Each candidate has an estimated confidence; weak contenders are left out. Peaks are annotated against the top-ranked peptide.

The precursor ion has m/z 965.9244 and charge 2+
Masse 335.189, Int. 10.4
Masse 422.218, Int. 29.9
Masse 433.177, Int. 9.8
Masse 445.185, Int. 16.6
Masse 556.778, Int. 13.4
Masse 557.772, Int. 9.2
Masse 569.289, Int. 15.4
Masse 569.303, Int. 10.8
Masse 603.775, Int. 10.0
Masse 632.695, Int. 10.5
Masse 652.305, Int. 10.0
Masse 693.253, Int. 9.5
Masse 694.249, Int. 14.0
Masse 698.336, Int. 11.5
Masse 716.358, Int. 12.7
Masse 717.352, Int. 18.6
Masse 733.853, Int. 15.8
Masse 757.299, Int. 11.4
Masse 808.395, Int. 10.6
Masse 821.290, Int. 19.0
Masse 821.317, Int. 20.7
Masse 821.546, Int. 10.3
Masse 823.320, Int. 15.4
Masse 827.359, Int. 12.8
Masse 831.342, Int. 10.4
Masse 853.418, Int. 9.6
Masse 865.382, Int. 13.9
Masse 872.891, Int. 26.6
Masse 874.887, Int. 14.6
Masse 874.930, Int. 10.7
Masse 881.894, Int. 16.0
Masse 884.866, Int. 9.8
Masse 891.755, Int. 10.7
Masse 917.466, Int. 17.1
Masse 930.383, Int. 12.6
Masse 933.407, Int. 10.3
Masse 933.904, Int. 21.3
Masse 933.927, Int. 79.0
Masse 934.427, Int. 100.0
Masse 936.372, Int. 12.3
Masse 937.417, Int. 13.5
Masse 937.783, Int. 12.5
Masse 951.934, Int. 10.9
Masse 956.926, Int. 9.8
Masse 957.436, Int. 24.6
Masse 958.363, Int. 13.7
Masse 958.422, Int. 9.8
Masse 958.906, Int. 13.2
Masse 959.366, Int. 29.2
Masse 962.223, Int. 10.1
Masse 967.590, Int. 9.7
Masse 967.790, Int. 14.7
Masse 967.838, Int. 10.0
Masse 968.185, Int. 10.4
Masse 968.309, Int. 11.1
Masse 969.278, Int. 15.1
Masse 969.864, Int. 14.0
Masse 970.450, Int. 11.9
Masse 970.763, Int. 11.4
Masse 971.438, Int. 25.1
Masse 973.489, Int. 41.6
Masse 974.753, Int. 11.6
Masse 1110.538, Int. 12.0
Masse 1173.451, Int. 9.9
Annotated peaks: 335.189 = y3, 422.218 = y4, 569.289 = y5, 716.358 = y6, 973.489 = y9, 1110.538 = y10, 733.853 = y13^2+, 872.891 = y15^2+, 937.417 = y16^2+, 693.253 = b6, 821.317 = b7, 958.363 = b8, 698.336 = y6-H2O, 933.927 = parent-CH4SO^2+, 956.926 = parent-H2O^2+, 957.436 = parent-NH3^2+, 934.427 = parent-CH4SO^2+ iso1
Candidate: GEMM[+15.9949]DLQHGSLFFSTSK
Estimated confidence: 0.65
Competing matches: GEM[+15.9949]MDLQHGSLFFSTSK (confidence 0.35)
The peaks do not settle the modification site.
Observed mass: 1929.834 Da

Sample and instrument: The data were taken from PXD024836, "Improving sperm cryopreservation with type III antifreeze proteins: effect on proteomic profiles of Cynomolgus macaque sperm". Experimental condition: organism: Macaca fascicularis; material: sperm. Cleaved with trypsin. These spectra were measured on timsTOF Pro.